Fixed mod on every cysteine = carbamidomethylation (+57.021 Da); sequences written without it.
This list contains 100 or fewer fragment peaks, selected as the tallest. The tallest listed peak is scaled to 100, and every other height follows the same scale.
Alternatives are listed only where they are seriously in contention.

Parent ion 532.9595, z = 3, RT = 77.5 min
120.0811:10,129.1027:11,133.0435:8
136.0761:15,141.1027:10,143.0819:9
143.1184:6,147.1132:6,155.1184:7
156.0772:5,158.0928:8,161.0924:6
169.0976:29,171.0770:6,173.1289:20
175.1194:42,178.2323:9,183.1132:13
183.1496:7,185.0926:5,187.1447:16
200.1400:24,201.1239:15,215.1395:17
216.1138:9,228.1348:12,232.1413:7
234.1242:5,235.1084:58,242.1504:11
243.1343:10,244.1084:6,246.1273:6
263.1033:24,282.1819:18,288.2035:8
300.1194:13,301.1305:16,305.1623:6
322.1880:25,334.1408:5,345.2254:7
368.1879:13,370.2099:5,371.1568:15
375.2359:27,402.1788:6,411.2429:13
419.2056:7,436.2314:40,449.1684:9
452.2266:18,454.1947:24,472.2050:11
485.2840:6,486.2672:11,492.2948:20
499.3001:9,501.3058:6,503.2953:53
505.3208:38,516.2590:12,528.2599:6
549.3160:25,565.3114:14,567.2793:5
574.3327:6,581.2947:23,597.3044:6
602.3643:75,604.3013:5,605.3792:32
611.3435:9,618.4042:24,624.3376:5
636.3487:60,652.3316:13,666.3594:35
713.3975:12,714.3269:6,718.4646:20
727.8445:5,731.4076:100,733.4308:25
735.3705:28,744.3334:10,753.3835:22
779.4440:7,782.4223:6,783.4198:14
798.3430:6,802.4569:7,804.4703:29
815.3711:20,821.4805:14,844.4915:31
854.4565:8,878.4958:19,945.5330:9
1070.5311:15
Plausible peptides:
  PAIPSDATLEVQSLR [0.99]
Chemical formula: C69H117N19O24; Monoisotopic mass: 1595.8519 Da; Share of listed intensity explained: 34%; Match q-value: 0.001; Species: Homo sapiens; Order not fixed by the main ion series: P1-A2, P4-D6
Marked peaks: 175.1194 y1, 288.2035 y2, 375.2359 y3, 503.2953 y4, 602.3643 y5, 731.4076 y6, 844.4915 y7, 945.5330 y8, 169.0976 b2, 282.1819 b3, 581.2947 b6, 652.3316 b7, 753.3835 b8, 158.0928 y1-NH3, 485.2840 y4-H2O, 486.2672 y4-NH3, 713.3975 y6-H2O, 735.3705 b8-H2O, 141.1027 a2, 624.3376 a7, 300.1194 internal PSD, 371.1568 internal PSDA, 472.2050 internal PSDAT

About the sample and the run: The sample is from Homo sapiens. Sample details: material: nucleus pulposus; treatment: ex vivo explant culture with heavy arginine and lysine in hypoxia (1% oxygen); time: 7 days; medium: arginine- and lysine-free alpha-MEM with 10% dialysed FBS, Arg6 and Lys4. Enzyme: trypsin. For these measurements the instrument was Orbitrap Fusion Lumos and fragmentation was done by HCD.